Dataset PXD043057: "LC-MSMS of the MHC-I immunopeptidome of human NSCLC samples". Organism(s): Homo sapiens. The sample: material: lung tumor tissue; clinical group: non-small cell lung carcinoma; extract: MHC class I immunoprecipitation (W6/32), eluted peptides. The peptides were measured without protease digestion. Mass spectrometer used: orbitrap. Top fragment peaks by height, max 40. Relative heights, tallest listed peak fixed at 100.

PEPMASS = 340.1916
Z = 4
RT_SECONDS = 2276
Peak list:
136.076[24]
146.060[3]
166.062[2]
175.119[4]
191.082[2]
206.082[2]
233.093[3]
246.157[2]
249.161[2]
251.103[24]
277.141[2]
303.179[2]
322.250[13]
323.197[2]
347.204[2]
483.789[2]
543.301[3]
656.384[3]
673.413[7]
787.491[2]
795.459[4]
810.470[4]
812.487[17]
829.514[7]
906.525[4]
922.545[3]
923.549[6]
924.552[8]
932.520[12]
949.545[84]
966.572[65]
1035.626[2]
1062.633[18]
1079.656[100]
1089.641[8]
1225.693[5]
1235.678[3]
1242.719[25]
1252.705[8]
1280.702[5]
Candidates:
#1 DYIHRIGRTAR	firm
PTMs: none | Monoisotopic mass: 1356.7375 Da | Cleavages seen: 8 of 10 | Source protein: Probable ATP-dependent RNA helicase DDX5 (DDX5, P17844) | Position in protein: 424-434 | Residues the ladder does not order: I6-R8
Fragment matches:
136.076	immonium Y
175.119	y1
246.157	y2
251.103	a2
347.204	y3
483.789	y8(2+)
543.301	y5-17
656.384	y6-17
673.413	y6
812.487	y7-17
829.514	y7
949.545	y8-17
966.572	y8
1062.633	y9-17
1079.656	y9
1225.693	y10-17
1242.719	y10